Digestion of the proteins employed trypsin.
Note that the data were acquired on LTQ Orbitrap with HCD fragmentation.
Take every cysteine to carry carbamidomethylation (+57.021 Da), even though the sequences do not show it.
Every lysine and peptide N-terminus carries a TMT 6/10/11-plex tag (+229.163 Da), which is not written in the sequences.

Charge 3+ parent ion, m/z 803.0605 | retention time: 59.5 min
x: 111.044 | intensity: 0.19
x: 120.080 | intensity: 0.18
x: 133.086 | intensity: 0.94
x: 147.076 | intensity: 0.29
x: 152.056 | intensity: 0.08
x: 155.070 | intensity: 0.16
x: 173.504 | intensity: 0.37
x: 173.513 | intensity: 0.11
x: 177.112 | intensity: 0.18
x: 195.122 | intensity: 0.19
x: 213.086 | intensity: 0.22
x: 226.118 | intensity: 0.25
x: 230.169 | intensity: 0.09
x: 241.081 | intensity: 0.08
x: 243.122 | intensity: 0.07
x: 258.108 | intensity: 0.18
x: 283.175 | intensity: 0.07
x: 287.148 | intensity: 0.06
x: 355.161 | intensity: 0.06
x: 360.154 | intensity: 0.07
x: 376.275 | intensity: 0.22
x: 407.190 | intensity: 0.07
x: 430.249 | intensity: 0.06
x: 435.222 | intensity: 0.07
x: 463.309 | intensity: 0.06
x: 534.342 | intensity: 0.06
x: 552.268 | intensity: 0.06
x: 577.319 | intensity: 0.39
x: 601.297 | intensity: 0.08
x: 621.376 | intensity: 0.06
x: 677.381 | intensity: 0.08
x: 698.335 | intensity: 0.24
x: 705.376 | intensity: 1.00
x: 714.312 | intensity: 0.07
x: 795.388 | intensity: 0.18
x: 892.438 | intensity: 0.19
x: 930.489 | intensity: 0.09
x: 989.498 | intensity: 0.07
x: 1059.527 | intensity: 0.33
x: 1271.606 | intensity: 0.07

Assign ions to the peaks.
120.080 [immonium F], 147.076 [y1], 213.086 [PD internal], 226.118 [QP internal], 230.169 [cleaved tag], 258.108 [y2-H2O], 355.161 [PQE internal], 360.154 [PDF internal], 407.190 [PPPD internal], 430.249 [b2], 552.268 [PPDLE internal], 577.319 [b3], 601.297 [PPPPPD internal], 677.381 [a4], 698.335 [y6], 705.376 [b4], 714.312 [PQEPDF internal], 795.388 [y7], 892.438 [y8], 930.489 [b6], 989.498 [y9], 1059.527 [b7], 1271.606 [b9]

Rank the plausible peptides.
EAFQPQEPDFPPPPPDLEQ - 0.99